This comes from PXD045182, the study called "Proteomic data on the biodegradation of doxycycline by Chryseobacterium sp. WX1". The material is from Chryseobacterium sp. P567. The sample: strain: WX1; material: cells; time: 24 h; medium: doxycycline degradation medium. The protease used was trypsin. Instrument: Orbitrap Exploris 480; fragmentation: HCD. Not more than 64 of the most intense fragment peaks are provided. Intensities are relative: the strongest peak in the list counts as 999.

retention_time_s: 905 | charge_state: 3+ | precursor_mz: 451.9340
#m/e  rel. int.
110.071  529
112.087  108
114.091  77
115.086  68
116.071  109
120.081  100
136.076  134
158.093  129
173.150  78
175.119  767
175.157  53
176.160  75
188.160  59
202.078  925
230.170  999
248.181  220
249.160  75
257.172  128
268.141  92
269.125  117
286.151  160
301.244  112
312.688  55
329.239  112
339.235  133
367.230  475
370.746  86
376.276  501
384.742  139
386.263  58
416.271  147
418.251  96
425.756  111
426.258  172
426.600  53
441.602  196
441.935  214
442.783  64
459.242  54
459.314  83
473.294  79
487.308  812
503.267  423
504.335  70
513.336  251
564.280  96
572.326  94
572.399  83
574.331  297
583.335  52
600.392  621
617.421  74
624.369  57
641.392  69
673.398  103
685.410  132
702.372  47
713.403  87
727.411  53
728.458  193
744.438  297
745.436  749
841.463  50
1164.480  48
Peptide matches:
1) (tmt)-ESGPIQHK(tmt) 90%
Chemical formula: C54[13C]8H102N14[15N]2O17
Theoretical neutral mass: 1352.7818 Da
Error: -1.2 ppm
Share of listed intensity explained: 27%
Cleavages seen: 4 of 7
Protein: DUF2807 domain-containing protein (EU348_13955, A0A411DPE8)
Location: 44-51
What each peak is:
m/z 110.071: imm. H
m/z 230.170: cleaved tag
m/z 257.172: y2++
m/z 312.688: y3-NH3++
m/z 376.276: y1
m/z 418.251: a2
m/z 503.267: b3
m/z 513.336: y2
m/z 624.369: y3-NH3
m/z 641.392: y3
m/z 685.410: a5
m/z 713.403: b5
m/z 841.463: b6